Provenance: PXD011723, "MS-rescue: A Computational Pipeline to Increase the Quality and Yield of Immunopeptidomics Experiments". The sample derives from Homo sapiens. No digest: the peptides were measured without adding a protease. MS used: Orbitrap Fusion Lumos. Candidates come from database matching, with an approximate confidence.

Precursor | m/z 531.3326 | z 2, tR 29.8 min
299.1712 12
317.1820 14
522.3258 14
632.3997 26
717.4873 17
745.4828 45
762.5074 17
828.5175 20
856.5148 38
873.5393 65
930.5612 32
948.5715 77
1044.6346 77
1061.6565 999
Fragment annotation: 1061.6565 = precursor; 948.5715 = y8; 873.5393 = b7; 745.4828 = b6; 856.5148 = b7-NH3; 930.5612 = b8; 632.3997 = b5; 717.4873 = a6; 522.3258 = precursor-H2O++; 317.1820 = y3; 299.1712 = y3-H2O
Peptide call: LPRKHIQGL
Confidence in the match: almost certain, 99%
Alternatives: -
Calculated monoisotopic mass: 1060.6505 Da | Error: +0.1 ppm | Matched intensity: 92% | Bond coverage: 5 of 8 | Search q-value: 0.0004 | From protein: Eukaryotic translation initiation factor 2D (EIF2D, P41214) | Protein positions: 566-574 | Species: Homo sapiens | Neutral mass: 1060.651 Da | Order not shown by the fragments: P2-H5